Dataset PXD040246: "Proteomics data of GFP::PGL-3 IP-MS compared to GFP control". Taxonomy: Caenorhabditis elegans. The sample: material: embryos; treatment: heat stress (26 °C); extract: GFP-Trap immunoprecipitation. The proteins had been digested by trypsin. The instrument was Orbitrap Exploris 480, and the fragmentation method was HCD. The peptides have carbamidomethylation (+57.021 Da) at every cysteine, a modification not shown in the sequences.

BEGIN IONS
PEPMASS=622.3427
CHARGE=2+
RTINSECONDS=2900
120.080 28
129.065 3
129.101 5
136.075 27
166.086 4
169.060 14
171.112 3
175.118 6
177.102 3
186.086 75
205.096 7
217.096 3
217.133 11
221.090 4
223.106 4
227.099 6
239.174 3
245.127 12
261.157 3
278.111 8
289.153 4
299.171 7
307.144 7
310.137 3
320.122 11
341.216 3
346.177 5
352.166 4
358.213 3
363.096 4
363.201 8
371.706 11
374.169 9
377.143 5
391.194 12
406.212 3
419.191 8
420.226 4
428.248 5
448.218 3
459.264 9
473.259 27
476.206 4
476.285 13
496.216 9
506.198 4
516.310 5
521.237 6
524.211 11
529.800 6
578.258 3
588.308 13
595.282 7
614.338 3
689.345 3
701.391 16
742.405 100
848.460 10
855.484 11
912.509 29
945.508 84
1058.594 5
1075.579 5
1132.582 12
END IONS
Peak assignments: 175.118 y1, 346.177 y3, 459.264 y4, 588.308 y5, 701.391 y6, 848.460 y7, 945.508 y8, 473.259 y8++, 1058.594 y9, 529.800 y9++, 186.086 b2, 299.171 b3, 169.060 b2-NH3, 217.133 int PF-CO, 245.127 int PF, 261.157 int FI, 358.213 int IPF, 120.080 imm(F)
Peptide: GQIPFIELNGR (0.99)
Formula: C56H90N16O16 | Mass error: -1.0 ppm | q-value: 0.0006 | From protein: GST N-terminal domain-containing protein (faxc-1, Q9NA74) | Measured neutral mass: 1242.671 Da | Residues whose order the peaks leave open: G1-Q2, N9-G10